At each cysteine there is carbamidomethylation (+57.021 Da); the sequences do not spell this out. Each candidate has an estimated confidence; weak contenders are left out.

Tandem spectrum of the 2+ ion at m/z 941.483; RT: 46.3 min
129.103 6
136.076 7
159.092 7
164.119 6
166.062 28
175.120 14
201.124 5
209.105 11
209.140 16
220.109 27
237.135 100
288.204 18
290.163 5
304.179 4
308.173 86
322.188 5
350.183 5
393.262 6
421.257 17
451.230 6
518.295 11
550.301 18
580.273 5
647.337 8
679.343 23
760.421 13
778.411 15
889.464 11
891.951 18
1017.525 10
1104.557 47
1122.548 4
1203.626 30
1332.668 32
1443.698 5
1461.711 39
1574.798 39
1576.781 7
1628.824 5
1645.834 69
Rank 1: VHALEQ[Deamidated]VSQELETQ[Deamidated]LR
Chance of being right: 99%
Formula: C80H132N22O30 | Calculated mass: 1880.9480 Da | Protein: Phakinin (BFSP2, Q13515) | Protein positions: 122-137 | Taxon: Homo sapiens | Neutral mass: 1880.951 Da | Order not fixed by the main ion series: T13-Q14
Peak annotations:
129.103 6 n/a
136.076 7 n/a
159.092 7 n/a
164.119 6 n/a
166.062 28 n/a
175.120 14 y1
201.124 5 n/a
209.105 11 int(HA)
209.140 16 a2
220.109 27 n/a
237.135 100 b2
288.204 18 y2
290.163 5 b3-H2O
304.179 4 n/a
308.173 86 b3
322.188 5 int(HAL)
350.183 5 n/a
393.262 6 a4
421.257 17 b4
451.230 6 int(HALE)
518.295 11 y4
550.301 18 b5
580.273 5 n/a
647.337 8 y5
679.343 23 b6
760.421 13 y6
778.411 15 b7
889.464 11 y7
891.951 18 y15++
1017.525 10 y8
1104.557 47 y9
1122.548 4 b10
1203.626 30 y10
1332.668 32 y11
1443.698 5 y12-H2O
1461.711 39 y12
1574.798 39 y13
1576.781 7 n/a
1628.824 5 n/a
1645.834 69 y14

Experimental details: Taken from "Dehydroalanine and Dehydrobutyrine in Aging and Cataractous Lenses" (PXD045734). The sample material stems from Homo sapiens. The protease here was trypsin. The measurements used Q Exactive as the mass spectrometer and HCD for fragmentation.